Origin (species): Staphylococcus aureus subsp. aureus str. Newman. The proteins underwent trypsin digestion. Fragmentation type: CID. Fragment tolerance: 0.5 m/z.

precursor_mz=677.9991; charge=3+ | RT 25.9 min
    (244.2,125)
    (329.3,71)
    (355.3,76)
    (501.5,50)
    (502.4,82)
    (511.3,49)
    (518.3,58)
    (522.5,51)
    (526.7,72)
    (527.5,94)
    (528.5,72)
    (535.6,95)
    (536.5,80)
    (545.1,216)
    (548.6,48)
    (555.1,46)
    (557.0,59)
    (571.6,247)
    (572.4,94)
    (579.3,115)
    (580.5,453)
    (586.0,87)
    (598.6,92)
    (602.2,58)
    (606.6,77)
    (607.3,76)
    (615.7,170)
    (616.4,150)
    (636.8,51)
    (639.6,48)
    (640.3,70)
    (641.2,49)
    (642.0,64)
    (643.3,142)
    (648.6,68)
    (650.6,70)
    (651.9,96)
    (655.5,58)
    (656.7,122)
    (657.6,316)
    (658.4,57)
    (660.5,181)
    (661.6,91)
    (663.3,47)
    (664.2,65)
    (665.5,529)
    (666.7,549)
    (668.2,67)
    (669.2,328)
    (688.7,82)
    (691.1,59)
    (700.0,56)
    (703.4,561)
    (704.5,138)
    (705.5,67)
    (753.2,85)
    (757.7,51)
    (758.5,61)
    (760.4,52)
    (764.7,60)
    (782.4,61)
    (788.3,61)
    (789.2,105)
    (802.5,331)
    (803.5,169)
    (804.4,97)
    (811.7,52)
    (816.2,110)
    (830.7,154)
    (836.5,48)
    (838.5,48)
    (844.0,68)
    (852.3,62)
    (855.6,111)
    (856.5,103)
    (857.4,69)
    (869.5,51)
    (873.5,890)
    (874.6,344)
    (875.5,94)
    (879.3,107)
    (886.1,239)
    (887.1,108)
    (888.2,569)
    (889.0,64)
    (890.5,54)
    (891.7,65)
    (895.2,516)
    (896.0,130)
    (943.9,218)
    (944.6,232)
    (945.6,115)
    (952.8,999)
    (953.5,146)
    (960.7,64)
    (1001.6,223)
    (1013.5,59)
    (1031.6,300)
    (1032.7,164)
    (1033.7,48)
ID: KEAQAETDKSAAVSNEEPK [0.99]
Intensity explained: 54% | Bonds covered: 14 of 18 | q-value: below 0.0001 | Source protein: Uncharacterized protein (NWMN_1631, A0A0H3KH29) | Measured neutral mass: 2030.975 Da
Identified fragments: y2 = 244.2, b3 = 329.3, y3-H2O = 355.3, b9 2+ = 501.5, y4 = 502.4, b10 2+ = 545.1, b11-H2O 2+ or y11-H2O 2+ = 571.6, y11 2+ or b11 2+ = 580.5, y5 = 616.4, b6-NH3 = 640.3, b13 2+ = 665.5, y13 2+ = 688.7, y6 = 703.4, y6 isotope = 704.5, y14 2+ = 753.2, b7 = 758.5, y7 = 802.5, y7 isotope = 803.5, b16 2+ = 830.7, y8 or b8 = 873.5, b17-H2O 2+ = 886.1, y17 2+ = 888.2, b17 2+ = 895.2, y9 = 944.6, y9 isotope = 945.6, y18 2+ = 952.8, b9 = 1001.6, y10 = 1031.6, y10 isotope = 1032.7